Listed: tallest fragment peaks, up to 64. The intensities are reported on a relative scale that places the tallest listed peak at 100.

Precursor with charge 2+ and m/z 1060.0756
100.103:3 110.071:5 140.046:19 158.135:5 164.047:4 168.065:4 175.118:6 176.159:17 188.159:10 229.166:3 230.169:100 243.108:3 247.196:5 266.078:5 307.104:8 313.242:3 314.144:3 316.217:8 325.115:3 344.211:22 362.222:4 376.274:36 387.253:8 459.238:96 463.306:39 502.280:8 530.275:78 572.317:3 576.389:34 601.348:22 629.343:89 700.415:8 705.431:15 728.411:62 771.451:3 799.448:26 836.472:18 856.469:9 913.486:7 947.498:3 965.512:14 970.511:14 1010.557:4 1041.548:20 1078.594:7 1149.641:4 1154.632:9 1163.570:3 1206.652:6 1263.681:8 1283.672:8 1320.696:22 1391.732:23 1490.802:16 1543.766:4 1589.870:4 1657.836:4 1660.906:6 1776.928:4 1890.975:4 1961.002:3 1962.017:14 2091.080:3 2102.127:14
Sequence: (tmt)-NDAVVAGGGAIEMELSK(tmt), 0.99
Modified residues: a TMT 6/10/11-plex tag on the N-terminus and a TMT 6/10/11-plex tag on K17
Elemental formula: C85[13C]8H157N21[15N]2O30S
Theoretical neutral mass: 2118.1396 Da
Precursor mass error: -1.4 ppm
Intensity explained: 83%
Backbone bonds with an ion: 16 of 16
Source protein: T-complex protein 1 subunit eta (NEMVEDRAFT_v1g238513, A7RIF0)
Protein positions: 401-417
Species: Nematostella vectensis
Measured neutral mass: 2118.137 Da
Stretches of unproven order: none
Ions assigned: 376.274: y1 | 463.306: y2 | 576.389: y3 | 705.431: y4 | 836.472: y5 | 965.512: y6 | 1078.594: y7 | 1149.641: y8 | 1206.652: y9 | 1263.681: y10 | 1320.696: y11 | 1391.732: y12 | 1490.802: y13 | 1589.870: y14 | 1660.906: y15 | 344.211: b1 | 459.238: b2 | 530.275: b3 | 629.343: b4 | 728.411: b5 | 799.448: b6 | 856.469: b7 | 913.486: b8 | 970.511: b9 | 1041.548: b10 | 1154.632: b11 | 1283.672: b12 | 1543.766: b14 | 947.498: y6-H2O | 316.217: a1 | 502.280: a3 | 601.348: a4 | 700.415: a5 | 771.451: a6 | 243.108: AGGG internal | 230.169: cleaved tag

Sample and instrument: The specimen is from Nematostella vectensis. Experimental condition: material: decellularized mesoglea (extracellular matrix). Protease for the digest: trypsin. Instrument = Q Exactive.